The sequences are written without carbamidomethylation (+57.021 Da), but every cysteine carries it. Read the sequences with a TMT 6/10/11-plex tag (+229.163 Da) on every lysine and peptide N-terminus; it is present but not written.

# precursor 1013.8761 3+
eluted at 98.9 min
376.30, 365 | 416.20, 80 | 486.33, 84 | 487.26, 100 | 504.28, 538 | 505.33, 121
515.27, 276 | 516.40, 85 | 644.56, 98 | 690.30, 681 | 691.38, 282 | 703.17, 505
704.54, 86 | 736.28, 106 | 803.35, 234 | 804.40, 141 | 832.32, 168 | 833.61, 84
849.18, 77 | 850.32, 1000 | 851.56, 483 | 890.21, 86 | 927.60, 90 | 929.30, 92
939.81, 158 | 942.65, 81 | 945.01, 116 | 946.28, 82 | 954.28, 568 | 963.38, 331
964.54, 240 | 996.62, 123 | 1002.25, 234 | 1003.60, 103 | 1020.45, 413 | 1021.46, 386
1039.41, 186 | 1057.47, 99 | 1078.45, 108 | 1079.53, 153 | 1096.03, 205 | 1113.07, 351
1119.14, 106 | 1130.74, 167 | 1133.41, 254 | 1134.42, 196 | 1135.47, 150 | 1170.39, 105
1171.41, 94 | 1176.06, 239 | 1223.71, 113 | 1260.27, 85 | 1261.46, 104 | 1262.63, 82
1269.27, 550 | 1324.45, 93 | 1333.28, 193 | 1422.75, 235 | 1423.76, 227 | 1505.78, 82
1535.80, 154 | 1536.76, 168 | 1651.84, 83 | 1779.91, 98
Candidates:
#1 SVVSTFPMGSTVLDQQLGCLWQK: 99%
Calculated mass: 3038.5975 Da
Matched intensity: 60%
Cleavages seen: 14 of 22
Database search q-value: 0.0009
Protein match: WD repeat-containing protein 1 (WDR1, O75083)
Location: 267-289
Neutral mass: 3038.606 Da
Explained peaks: [(376.30, "y1"), (504.28, "y2"), (690.30, "y3"), (803.35, "y4"), (963.38, "y5"), (1020.45, "y6"), (1133.41, "y7"), (1261.46, "y8"), (1096.03, "y17²⁺"), (416.20, "b2"), (515.27, "b3"), (850.32, "b6"), (1078.45, "b8"), (1422.75, "b12"), (1535.80, "b13"), (890.21, "b15²⁺"), (954.28, "b16²⁺"), (1039.41, "b18²⁺"), (1119.14, "b19²⁺"), (1176.06, "b20²⁺"), (832.32, "b6-H2O"), (945.01, "b16-H2O²⁺"), (487.26, "a3"), (505.33, "y2+i"), (516.40, "b3+i"), (691.38, "y3+i"), (804.40, "y4+i"), (964.54, "y5+i"), (1134.42, "y7+i"), (1262.63, "y8+i"), (1423.76, "b12+i"), (1536.76, "b13+i")]

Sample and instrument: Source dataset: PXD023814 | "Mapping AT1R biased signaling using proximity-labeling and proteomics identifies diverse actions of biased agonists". The sample was obtained from Homo sapiens. Protease used: trypsin. The method of fragmentation was CID. MS2 resolution: low (0.5 m/z tolerance).